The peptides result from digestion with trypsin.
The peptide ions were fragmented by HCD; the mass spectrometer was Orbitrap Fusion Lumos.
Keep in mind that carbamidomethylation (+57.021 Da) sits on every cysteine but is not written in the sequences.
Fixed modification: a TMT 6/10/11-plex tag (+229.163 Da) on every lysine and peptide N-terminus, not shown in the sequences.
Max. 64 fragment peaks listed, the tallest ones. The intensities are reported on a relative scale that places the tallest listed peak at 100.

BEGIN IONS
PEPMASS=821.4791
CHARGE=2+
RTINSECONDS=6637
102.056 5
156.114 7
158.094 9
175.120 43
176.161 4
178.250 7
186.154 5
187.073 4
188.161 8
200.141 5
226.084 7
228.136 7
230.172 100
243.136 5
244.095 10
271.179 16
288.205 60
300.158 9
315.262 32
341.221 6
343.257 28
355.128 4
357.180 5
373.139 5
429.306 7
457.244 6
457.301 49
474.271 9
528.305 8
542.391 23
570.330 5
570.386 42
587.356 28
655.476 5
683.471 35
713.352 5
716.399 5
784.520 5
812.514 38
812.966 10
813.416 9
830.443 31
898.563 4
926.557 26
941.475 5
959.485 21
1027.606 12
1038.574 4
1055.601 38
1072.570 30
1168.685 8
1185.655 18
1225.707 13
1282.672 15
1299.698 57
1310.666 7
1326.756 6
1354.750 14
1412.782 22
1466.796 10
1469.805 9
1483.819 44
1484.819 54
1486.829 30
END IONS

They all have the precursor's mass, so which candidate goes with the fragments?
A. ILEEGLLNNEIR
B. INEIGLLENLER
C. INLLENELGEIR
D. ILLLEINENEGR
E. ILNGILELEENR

The answer is C. b and y ions that find a matching peak: 6 for A, 6 for B, 20 for C, 3 for D and 5 for E.

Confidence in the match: almost certain
Assigned peaks:
ion	m/z
imm E	102.056
y1-NH3+	158.094
y1+	175.120
GE internal	187.073
NL-CO internal	200.141
EN-H2O internal	226.084
NL internal	228.136
tag ion	230.172
LE internal	243.136
EN internal	244.095
y2-NH3+	271.179
y2+	288.205
ELG internal	300.158
a1+	315.262
NLL internal	341.221
b1+	343.257
ENE-H2O internal	355.128
LEN internal	357.180
ENE internal	373.139
a2+	429.306
y4-NH3+	457.244
b2+	457.301
y4+	474.271
a3+	542.391
y5-NH3+	570.330
b3+	570.386
y5+	587.356
a4+	655.476
b4+	683.471
y6+	716.399
a5+	784.520
b5+	812.514
prec-NH3++	812.966
y7-NH3+	813.416
y7+	830.443
a6+	898.563
b6+	926.557
y8-H2O+	941.475
y8+	959.485
a7+	1027.606
b7-NH3+	1038.574
b7+	1055.601
y9+	1072.570
b8+	1168.685
y10+	1185.655
b9+	1225.707
y11-NH3+	1282.672
y11+	1299.698
a10+	1326.756
b10+	1354.750